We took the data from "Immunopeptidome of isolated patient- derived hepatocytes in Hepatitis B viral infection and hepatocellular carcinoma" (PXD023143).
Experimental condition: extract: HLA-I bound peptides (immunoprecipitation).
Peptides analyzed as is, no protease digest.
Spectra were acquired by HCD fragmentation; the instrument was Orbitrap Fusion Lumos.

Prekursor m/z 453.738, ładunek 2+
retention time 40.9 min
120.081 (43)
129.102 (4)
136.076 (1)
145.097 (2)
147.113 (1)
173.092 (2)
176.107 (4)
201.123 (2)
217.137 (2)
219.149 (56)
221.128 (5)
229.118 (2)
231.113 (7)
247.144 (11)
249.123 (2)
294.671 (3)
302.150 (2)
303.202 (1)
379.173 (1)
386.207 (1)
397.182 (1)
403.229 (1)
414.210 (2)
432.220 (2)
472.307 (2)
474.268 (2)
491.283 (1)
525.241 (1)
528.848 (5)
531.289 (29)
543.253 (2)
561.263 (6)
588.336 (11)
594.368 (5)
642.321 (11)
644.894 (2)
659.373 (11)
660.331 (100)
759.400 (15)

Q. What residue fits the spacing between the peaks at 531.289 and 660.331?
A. The gap comes to 129.042. The residue that fits is glutamate (E), residue mass 129.043.

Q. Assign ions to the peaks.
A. y6 (660.331); a2 (219.149); immonium F (120.081); y5 (531.289); y7 (759.400); y6-18 (642.321); b2 (247.144); int. EGAR (414.210); y2-18 (229.118); y4 (474.268); y3-17 (386.207); y3 (403.229)

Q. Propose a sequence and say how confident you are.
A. FVEGAREV - confident, 99%
Probably mixed in: FTAPSTVGK [z=2] - y1 (147.113); b2 (249.123); y3 (303.202); y5 (491.283); y6 (588.336); y7 (659.373)